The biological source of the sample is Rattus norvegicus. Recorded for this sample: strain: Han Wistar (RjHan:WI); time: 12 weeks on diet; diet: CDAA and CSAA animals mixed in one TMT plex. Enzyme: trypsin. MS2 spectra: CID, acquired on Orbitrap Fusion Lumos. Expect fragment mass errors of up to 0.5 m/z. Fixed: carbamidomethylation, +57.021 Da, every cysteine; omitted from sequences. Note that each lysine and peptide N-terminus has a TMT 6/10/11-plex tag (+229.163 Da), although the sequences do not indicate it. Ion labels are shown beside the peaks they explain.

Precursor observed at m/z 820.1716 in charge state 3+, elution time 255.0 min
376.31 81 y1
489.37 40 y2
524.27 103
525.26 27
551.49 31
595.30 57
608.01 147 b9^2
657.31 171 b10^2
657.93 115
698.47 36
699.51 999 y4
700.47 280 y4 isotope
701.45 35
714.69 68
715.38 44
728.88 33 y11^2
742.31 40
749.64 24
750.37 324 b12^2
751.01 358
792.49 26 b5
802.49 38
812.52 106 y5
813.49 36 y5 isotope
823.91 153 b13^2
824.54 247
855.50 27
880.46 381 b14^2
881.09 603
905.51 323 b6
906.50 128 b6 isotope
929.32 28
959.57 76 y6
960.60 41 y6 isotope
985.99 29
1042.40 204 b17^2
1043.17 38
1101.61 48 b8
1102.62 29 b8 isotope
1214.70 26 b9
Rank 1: GLTQYIPVLVDAFLPLLK
ID confidence: 99%
Modified residues: only the fixed ones
Elemental formula: C114[13C]8H198N22[15N]2O28
Error: -3.5 ppm
Cleavages seen: 11 of 17
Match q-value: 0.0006
Observed mass: 2457.493 Da